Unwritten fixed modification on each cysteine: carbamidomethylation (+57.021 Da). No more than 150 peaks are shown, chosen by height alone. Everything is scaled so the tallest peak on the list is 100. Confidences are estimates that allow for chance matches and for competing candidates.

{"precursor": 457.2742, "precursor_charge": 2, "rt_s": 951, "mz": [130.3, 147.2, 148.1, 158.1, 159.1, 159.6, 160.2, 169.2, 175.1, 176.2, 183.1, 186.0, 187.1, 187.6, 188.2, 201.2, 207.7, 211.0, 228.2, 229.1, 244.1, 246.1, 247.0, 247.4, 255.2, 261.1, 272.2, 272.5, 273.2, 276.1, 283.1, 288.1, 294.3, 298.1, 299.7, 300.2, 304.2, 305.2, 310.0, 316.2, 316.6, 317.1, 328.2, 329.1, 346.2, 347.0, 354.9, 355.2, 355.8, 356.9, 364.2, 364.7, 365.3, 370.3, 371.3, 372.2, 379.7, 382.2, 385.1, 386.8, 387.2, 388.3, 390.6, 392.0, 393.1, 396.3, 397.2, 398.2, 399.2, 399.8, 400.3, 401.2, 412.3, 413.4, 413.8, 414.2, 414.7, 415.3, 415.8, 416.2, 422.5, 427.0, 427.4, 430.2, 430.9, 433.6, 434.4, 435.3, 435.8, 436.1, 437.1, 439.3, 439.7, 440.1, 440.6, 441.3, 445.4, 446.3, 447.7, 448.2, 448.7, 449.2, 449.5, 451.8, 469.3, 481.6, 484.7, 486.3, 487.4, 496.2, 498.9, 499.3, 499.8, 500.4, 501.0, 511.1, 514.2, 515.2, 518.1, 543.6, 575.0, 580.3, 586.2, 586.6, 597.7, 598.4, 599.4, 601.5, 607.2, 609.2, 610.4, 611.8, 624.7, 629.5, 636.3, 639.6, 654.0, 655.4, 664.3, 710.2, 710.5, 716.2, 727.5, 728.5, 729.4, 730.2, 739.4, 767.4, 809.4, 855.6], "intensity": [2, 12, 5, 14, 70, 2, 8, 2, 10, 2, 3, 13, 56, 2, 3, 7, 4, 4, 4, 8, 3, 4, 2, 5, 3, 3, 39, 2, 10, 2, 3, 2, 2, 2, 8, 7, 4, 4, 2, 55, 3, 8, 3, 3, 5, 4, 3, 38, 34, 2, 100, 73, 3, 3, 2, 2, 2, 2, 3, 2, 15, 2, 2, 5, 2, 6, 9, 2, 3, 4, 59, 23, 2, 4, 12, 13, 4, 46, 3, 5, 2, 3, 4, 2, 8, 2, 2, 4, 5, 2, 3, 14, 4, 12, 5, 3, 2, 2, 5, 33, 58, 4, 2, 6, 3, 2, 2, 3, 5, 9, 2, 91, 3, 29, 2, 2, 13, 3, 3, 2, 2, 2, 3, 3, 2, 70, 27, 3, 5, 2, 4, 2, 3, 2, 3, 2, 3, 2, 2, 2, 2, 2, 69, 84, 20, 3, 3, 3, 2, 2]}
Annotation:
ion	m/z
y1	175.1
y2	272.2
y3	400.3
y4	499.3
y5	598.4
y6	727.5
y6(2+)	364.2
y7(2+)	414.2
b2	187.1
b3	316.2
b4	415.3
b5	514.2
b7	739.4
y1-17	158.1
y2-17	255.2
y3-18	382.2
b2-18	169.2
b4-18	397.2
b5-18	496.2
a2	159.1
a4	387.2
precursor-18(2+)	448.7
b4-18 isotope	398.2
b5 isotope	515.2
y5 isotope	599.4
Proposed sequence: SVEVVKPR (0.99)
Mods: none | Precursor error: -5.9 ppm | Matched intensity: 53% | Backbone bonds with an ion: 7 of 7 | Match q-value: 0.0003 | Measured neutral mass: 912.534 Da | Order not fixed by the main ion series: none

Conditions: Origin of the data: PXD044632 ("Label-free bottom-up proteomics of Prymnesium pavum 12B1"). Sample: Prymnesium parvum. Conditions of this sample: strain: 12B1; material: lyophilized cell pellet; extract: tryptic peptides (urea/SDS lysate). Cleaved with trypsin. The instrument in this experiment was Orbitrap Fusion; ions were fragmented by CID. Fragment masses are of low resolution, good to about 0.5 m/z.